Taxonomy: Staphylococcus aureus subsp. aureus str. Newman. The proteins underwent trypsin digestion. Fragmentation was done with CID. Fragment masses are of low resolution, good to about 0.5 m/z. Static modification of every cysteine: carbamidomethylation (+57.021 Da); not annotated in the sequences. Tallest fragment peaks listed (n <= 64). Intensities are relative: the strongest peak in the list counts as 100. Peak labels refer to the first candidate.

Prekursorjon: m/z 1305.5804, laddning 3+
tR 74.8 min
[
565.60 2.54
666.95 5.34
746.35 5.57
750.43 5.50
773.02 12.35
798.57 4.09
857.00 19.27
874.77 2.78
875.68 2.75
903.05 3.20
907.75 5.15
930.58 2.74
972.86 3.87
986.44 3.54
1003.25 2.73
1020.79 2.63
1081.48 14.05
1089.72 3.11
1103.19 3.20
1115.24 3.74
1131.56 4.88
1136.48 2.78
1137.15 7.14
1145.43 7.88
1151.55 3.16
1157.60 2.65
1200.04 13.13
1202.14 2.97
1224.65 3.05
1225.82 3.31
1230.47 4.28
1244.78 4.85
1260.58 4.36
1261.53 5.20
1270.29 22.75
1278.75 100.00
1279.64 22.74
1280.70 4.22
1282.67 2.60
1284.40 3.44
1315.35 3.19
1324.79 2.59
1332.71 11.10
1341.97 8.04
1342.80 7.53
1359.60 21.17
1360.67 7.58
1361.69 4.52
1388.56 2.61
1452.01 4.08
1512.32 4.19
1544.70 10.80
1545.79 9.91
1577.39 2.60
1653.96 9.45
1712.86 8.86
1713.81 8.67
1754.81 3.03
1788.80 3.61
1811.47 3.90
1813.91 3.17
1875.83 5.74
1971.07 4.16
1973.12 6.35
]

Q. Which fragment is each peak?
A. 798.57: y6; 1332.71: y11; 666.95: y11²⁺; 1544.70: y13 +PD; 773.02: y13²⁺; 1712.86: y15 +PA; 857.00: y15²⁺; 1278.75: y23²⁺; 1200.04: y31³⁺; 746.35: b6; 1131.56: b9 +QEQ; 1260.58: b10 +E; 1359.60: b11 +V; 1754.81: b15; 1971.07: b17 +SE; 1360.67: b11 13C; 1545.79: y13 13C; 1713.81: y15 13C

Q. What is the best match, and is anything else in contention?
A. TTDYEK(+8)QEQEVPGLQSEMTPAPDCGETSYQGHQR(+10)
How sure: 0.99

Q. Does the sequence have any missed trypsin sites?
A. Zero missed sites.

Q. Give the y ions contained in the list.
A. y6, y11, y13, y15, y23 and y31.

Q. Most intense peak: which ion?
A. Ion y23²⁺ is the peak at m/z 1278.75: the last 23 residues (PGLQSEMTPAPDCGETSYQGHQR), charge 2+.